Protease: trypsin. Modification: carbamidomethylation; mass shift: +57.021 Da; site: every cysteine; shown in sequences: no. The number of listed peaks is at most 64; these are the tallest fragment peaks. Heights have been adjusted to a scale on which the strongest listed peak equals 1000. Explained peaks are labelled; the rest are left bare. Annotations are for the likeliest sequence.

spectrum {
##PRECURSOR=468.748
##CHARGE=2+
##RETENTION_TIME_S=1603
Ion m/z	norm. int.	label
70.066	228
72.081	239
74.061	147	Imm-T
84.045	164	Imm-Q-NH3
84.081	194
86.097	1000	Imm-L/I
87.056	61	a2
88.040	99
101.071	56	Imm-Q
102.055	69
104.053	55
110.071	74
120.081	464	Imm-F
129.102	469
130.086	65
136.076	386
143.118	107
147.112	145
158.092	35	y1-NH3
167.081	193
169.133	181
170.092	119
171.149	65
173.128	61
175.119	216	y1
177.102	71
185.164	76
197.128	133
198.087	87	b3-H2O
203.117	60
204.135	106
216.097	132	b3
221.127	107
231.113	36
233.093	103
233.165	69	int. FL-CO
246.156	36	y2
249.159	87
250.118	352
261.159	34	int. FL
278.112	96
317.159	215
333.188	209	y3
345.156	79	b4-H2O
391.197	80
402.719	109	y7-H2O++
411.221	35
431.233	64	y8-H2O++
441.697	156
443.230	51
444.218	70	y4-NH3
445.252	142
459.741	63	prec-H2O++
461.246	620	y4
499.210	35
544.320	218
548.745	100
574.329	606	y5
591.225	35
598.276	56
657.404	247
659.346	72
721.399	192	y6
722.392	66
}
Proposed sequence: GGTFLQSAR
How sure: 99%
Molecular formula: C40H65N13O13
Cleavages seen: 6 of 8
Neutral mass: 935.481 Da
Order taken from the database: G1-T3